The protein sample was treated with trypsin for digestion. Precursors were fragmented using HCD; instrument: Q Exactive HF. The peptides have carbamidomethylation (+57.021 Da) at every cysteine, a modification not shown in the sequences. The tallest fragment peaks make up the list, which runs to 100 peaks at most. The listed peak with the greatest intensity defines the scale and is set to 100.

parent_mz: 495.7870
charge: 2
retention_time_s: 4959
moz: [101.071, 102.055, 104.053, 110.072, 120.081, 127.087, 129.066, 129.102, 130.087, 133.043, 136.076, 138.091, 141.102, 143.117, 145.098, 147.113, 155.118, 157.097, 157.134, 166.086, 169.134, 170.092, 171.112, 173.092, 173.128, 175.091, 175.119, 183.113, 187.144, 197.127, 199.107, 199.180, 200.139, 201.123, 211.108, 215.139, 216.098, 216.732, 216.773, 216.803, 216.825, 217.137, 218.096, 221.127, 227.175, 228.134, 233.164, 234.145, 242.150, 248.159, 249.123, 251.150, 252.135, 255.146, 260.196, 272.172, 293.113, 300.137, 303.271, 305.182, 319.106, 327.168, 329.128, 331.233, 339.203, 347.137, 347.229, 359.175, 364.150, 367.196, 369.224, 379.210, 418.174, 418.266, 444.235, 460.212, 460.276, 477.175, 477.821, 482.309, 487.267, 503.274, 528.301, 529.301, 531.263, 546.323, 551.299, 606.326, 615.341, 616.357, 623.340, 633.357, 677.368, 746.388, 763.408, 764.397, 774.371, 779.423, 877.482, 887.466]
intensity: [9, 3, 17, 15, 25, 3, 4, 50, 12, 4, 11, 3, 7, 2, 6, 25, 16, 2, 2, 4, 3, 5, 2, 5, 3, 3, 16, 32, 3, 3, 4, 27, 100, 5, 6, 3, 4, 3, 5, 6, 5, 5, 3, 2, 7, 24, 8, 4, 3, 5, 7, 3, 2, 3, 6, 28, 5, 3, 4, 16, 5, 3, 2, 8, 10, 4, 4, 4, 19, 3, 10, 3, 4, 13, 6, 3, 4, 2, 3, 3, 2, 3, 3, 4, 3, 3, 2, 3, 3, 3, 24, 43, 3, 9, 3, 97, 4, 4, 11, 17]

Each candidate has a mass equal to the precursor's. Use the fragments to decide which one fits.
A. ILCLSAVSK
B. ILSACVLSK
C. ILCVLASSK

Option B: ILSACVLSK. The counts of b and y ions that match are 5 for A, 8 for B and 5 for C.

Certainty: very strong, 99%
Annotation:
y1 147.113
y2 234.145
y3 347.229
y5 606.326
y6 677.368
y7 764.397
y8 877.482
b2 227.175
y1-H2O 129.102
y1-NH3 130.087
y4-NH3(2+) 215.139
y7-H2O 746.388
a2 199.180
p-NH3(2+) 487.267
internal SAC 319.106
internal SACV 418.174
Imm-C(cam) 133.043